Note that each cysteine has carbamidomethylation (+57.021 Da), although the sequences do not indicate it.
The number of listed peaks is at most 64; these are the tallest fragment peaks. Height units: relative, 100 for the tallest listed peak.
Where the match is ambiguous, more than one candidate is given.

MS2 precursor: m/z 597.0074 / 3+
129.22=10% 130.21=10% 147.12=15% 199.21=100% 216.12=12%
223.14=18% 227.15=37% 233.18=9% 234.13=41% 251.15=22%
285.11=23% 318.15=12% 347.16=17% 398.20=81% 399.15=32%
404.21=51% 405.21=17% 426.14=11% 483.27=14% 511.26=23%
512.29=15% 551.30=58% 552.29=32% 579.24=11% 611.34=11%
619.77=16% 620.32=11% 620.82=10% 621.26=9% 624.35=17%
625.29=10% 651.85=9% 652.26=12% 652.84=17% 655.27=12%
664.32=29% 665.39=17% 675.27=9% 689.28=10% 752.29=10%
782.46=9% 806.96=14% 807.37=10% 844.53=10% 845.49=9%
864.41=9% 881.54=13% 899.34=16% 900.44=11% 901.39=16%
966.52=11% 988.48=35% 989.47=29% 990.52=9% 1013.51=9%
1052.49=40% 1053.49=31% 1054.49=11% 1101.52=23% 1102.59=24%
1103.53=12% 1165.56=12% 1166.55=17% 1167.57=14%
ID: ILLFHLSGPM[Oxidation]IFGISK [near certain]
Modified residues: oxidation on M10
Chemical formula: C86H137N19O20S
Monoisotopic mass: 1788.0008 Da
Precursor error: -0.2 ppm
Backbone bonds with an ion: 12 of 15
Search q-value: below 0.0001
Protein: Sulphate transporter (Tery_1057, Q116Z6)
Protein positions: 444-459
Protein's organism: Trichodesmium erythraeum
Stretches of unproven order: L3-F4, P9-M10
Fragment ions:
* 147.12 = y1
* 199.21 = a2
* 216.12 = y2-H2O
* 227.15 = b2
* 234.13 = y2
* 347.16 = y3
* 404.21 = y4
* 405.21 = y4 13C
* 483.27 = y9++
* 551.30 = y5
* 619.77 = b11++
* 624.35 = b5
* 651.85 = y12++
* 664.32 = y6
* 881.54 = b8
* 1052.49 = y10
* 1053.49 = y10 13C
* 1165.56 = y11

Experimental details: Sample: Trichodesmium erythraeum IMS101. Experimental condition: strain: IMS101. The enzyme used for digestion was trypsin. The mass spectrometer was Orbitrap Fusion. Fragment tolerance: 0.5 m/z.